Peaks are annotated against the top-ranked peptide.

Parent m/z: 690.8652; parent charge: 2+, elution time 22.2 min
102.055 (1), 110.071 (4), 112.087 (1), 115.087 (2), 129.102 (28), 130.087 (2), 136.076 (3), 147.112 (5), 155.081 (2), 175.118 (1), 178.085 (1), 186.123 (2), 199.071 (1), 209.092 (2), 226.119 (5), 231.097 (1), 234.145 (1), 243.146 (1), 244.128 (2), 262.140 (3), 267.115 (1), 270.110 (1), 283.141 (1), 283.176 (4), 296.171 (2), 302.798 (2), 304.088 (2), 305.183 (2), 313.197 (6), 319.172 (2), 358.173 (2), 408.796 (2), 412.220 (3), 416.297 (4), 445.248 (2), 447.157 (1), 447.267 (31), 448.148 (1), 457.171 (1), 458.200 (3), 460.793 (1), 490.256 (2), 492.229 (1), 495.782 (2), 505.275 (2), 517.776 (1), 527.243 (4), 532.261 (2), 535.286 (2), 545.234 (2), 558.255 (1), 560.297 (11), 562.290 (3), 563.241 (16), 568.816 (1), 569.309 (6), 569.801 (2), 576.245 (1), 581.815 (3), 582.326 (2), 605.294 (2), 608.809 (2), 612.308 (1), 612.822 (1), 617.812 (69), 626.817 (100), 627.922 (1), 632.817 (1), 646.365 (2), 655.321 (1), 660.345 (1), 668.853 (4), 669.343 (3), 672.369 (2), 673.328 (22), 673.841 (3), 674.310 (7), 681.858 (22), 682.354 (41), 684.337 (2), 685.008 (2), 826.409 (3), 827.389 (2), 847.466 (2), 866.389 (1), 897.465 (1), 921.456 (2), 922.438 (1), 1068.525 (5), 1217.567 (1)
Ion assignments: y(1) at 147.112, y(2) at 262.140, y(4) at 492.229, y(8) at 921.456, y(9) at 1068.525, y(10)^2 at 612.822, b(3) at 313.197, b(6) at 646.365, b(8)^2 at 445.248, b(9)^2 at 495.782, b(10)^2 at 560.297, b(11)^2 at 617.812, y(1)-NH3 at 130.087, y(2)-H2O at 244.128, y(11)-NH3^2 at 632.817, b(3)-NH3 at 296.171, b(11)-H2O^2 at 608.809, a(2) at 129.102, precursor-H2O^2 at 681.858, precursor-NH3^2 at 682.354, int(TE) at 231.097, imm. E at 102.055, imm. R-NH3 at 112.087
Best hit: VGRFSVSRTEDK (0.99)
PTMs: none; Formula: C58H97N19O20; Calculated mass: 1379.7157 Da; Precursor error: +0.1 ppm; Share of listed intensity explained: 41%; Taxon: Mus musculus; Observed mass: 1379.716 Da; Order not shown by the fragments: V1-G2, S5-V6, S7-R8

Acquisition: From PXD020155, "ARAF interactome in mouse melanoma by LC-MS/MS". Sample source (organism): Mus musculus. NP40 lysis; anti-ARAF immunoprecipitation with protein-A magnetic beads; on-bead trypsin/LysC digestion; C18 StageTip desalting; nanoLC on a 50 cm C18 column; Q Exactive HF-X, data-dependent top-20 HCD, label-free. The sample: strain: NRAS-mutated mouse melanoma cells; material: cultured melanoma cells; medium: HAM F-12 with 10% fetal bovine serum; extract: anti-ARAF immunoprecipitation, on-bead tryptic digest. The protease here was trypsin. These are HCD spectra acquired on Q Exactive HF-X.